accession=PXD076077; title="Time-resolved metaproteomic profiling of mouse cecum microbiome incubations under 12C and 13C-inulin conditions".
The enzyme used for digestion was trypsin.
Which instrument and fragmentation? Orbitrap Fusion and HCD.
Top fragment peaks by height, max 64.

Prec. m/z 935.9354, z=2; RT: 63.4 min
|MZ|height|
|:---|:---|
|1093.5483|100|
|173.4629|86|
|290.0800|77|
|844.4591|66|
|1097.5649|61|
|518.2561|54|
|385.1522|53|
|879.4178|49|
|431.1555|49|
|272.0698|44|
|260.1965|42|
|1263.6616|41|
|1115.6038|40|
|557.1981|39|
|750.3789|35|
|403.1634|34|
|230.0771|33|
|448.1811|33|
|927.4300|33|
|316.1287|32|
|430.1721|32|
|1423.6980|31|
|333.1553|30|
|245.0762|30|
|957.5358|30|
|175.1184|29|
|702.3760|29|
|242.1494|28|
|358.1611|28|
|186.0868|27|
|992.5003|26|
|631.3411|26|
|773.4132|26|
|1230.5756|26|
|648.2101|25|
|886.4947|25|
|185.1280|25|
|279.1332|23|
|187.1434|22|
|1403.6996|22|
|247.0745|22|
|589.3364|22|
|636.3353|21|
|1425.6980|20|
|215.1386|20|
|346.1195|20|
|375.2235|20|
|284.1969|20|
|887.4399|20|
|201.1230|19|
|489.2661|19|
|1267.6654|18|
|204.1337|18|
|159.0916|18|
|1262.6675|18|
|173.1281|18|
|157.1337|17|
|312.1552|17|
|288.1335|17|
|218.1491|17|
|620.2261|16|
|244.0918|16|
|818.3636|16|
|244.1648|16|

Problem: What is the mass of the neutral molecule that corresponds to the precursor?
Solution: 1869.856 Da, i.e. (m/z − 1.00728) × 2.

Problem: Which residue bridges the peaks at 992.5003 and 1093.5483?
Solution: Difference 101.0480, in line with threonine (T) (residue mass 101.0477).

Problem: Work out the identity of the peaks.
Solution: 260.1965 [y2 +IK] | 375.2235 [y3 +D] | 489.2661 [y4 +N] | 636.3353 [y5 +F] | 750.3789 [y6 +N] | 879.4178 [y7 +E] | 992.5003 [y8 +I] | 1093.5483 [y9 +T] | 1263.6616 [y11 +GI] | 1423.6980 [y12 +C[Carbamidomethyl]] | 186.0868 [b2 +QG] | 333.1553 [b3 +F] | 448.1811 [b4 +D] | 316.1287 [b3-NH3] | 430.1721 [b4-H2O] | 431.1555 [b4-NH3] | 648.2101 [b6-NH3] | 927.4300 [precursor-NH3++]

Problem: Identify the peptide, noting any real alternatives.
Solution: QGFDC[Carbamidomethyl]GITIENFNDIK (prob. 0.99)

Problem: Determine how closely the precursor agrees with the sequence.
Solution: The m/z should be 935.9356 in theory, so the error is -0.2 ppm.

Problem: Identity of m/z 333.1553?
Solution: The ion b3 gives the peak at m/z 333.1553; it corresponds to the first 3 residues (QGF), charge 1+.

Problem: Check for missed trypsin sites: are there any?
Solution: There are none.